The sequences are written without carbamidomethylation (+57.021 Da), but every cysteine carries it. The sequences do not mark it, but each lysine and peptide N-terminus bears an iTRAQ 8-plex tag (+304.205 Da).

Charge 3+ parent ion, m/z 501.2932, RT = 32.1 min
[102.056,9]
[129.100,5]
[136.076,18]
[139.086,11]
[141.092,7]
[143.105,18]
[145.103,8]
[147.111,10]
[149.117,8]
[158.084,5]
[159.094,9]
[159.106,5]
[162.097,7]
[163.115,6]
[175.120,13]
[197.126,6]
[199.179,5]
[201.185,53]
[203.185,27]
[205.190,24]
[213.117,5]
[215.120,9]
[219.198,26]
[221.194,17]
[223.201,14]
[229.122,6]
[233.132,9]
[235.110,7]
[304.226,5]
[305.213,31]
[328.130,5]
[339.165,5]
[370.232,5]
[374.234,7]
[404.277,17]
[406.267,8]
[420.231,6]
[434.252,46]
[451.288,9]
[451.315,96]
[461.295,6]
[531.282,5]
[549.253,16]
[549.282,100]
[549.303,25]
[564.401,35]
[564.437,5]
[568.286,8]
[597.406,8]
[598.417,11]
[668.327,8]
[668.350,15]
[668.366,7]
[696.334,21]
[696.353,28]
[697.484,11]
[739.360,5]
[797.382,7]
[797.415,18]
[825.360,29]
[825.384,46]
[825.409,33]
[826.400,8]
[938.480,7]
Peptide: EDFEIIK - fair, 80%; or EDFEILK - speculative, 20%
The I/L forms fit the peaks equally well.
Observed mass: 1500.858 Da
Ion assignments for the leading candidate:
E immonium 102.056
intact tag 305.213
a(1) 406.267
b(1) 434.252
y(1) 451.315
b(2)-18 531.282
b(2) 549.282
y(2) 564.401
a(3) 668.350
b(3) 696.353
b(4) 825.384
b(5) 938.480

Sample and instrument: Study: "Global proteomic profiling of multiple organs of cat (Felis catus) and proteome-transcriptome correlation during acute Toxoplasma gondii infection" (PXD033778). Sample from Felis catus. Recorded for this sample: time: 7 days post-infection. The protease used was trypsin. Measurements were performed with TripleTOF 5600 as the instrument.